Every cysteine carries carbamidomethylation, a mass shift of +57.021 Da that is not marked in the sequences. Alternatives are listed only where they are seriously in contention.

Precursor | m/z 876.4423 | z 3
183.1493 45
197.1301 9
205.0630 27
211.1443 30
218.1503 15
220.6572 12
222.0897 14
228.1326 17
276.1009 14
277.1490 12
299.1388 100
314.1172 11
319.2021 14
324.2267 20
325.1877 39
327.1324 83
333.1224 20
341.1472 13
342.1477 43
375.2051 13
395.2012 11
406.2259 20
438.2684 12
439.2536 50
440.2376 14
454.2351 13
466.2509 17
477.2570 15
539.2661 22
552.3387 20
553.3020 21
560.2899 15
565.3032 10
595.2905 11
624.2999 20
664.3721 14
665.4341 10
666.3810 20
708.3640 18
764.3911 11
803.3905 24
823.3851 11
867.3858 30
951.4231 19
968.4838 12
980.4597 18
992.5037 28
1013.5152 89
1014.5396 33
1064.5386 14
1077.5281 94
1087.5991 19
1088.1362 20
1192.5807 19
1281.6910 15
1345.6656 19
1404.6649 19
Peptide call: YYINPIIDLIGM(+15.99)QPLNEM(+15.99)ASTAK [fairly high, 90%]
Molecular formula: C117H187N27O37S2
Calculated mass: 2626.3023 Da
Cleavages seen: 10 of 22
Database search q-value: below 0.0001
Species: Streptococcus pneumoniae
Measured neutral mass: 2626.305 Da
Order taken from the database: I3-I6, I7-D8, L9-Q13, N16-E17, M18-A19, A22-K23
Peaks accounted for: 299.1388 a2; 1077.5281 y10; 327.1324 b2; 439.2536 int. PIID; 325.1877 int. INP; 867.3858 y8; 992.5037 b8; 803.3905 y8-CH4SO; 539.2661 y10++; 552.3387 int. PIIDL; 333.1224 int. GM(+15.99)Q; 624.2999 y6; 406.2259 y4; 324.2267 int. PII; 1087.5991 b9-H2O; 980.4597 y9; 218.1503 y2; 319.2021 y3; 438.2684 int. INPI; 764.3911 b6
Likely co-fragmented peptide: VPALVTTLSTELPDQLQDLEAGYR, 3+, precursor 877.13. Ions: 395.2012 y3; 708.3640 y6; 1064.5386 y9; 1404.6649 y12

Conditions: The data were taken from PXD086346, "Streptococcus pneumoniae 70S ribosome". Derived from Streptococcus pneumoniae TIGR4. Conditions of this sample: strain: TIGR4; material: purified 70S ribosome; genotype: wild type; extract: in-gel trypsin digest, three gel slices. The peptides result from digestion with trypsin. Instrument for these spectra: Q Exactive HF.